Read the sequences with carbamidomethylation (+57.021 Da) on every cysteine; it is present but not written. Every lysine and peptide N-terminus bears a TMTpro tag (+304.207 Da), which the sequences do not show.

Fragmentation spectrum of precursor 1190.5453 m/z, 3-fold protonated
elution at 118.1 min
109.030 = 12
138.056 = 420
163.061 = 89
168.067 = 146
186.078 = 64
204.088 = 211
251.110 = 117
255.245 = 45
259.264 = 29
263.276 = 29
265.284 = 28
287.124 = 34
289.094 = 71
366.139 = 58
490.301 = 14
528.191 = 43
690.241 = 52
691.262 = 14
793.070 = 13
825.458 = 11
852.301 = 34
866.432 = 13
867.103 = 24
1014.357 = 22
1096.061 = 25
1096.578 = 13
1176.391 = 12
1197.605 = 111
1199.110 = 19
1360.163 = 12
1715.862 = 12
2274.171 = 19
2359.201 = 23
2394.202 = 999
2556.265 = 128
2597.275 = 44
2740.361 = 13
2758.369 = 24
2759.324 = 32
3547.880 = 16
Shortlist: not identified

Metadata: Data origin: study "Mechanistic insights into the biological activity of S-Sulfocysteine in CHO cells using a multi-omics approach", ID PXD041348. Taxon: Cricetulus griseus. Conditions of this sample: run type: fraction series; strain: CHO-K1 GS; material: cells; extract: tryptic peptides, high pH reversed-phase fraction; fraction: fraction 2. Digestion of the proteins employed trypsin. For these measurements the instrument was timsTOF Pro.